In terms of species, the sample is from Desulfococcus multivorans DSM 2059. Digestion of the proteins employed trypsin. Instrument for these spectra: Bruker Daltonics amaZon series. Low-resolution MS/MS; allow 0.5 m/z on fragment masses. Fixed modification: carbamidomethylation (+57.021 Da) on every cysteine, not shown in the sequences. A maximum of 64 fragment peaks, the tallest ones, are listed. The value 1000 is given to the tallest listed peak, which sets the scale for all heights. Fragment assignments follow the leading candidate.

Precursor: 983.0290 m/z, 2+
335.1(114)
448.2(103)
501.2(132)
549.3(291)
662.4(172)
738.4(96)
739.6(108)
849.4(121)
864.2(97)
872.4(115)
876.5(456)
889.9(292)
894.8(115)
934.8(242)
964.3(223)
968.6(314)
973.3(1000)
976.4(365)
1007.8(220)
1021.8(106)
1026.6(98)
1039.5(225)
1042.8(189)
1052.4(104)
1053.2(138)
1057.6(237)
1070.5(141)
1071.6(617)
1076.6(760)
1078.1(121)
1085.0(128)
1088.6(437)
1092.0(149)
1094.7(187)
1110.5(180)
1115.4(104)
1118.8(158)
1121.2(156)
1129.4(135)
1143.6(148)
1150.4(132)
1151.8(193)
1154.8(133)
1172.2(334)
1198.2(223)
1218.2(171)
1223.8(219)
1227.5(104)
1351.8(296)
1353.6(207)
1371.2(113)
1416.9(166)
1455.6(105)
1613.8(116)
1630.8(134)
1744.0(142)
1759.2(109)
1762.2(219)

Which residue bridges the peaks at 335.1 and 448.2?
Peak-to-peak difference 113.1; matches leucine or isoleucine (L/I), residue mass 113.1.

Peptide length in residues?
Its length is 18 residues.

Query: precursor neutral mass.
Computed: 1964.043 Da. Method: (m/z − 1.00728) × 2.

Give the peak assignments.
- y3, 335.1
- y4, 448.2
- y5, 549.3
- y6, 662.4
- y8, 876.5
- y10, 1076.6
- y11, 1223.8
- y12, 1351.8
- b5, 501.2
- b13, 1416.9
- b15, 1630.8
- b8-NH3, 872.4
- b10-H2O, 1071.6
- b15-NH3, 1613.8
- b16-H2O, 1744.0

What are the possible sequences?
VSNEALQFTVDVLTLMGK - very high

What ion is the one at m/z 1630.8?
m/z 1630.8: b15, the first 15 residues (VSNEALQFTVDVLTL), charge 1+.

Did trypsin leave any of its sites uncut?
No missed cleavages.

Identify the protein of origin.
3-hydroxyacyl-CoA dehydrogenase NAD-binding protein (dsmv_3638, S7T603), residues 168 to 185.